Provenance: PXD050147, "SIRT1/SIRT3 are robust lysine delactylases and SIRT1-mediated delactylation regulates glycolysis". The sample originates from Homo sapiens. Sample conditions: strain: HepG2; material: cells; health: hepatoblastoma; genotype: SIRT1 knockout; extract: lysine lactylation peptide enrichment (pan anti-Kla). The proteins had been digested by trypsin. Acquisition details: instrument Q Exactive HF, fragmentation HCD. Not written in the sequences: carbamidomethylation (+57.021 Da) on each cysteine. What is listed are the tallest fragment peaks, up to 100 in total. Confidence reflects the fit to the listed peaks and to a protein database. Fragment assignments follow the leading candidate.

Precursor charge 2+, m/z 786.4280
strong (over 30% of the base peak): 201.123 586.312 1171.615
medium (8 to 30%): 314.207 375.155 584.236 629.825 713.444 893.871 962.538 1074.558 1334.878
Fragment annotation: 1074.558 y10 | 1171.615 y11 +P | 586.312 y11(2+) | 629.825 y12(2+) +S | 201.123 b2 +SI | 314.207 b3 +L
Interpretation: SILSPGGSCGPIK[+72.0211]VK (prob. 0.30)
Observed mass: 1570.841 Da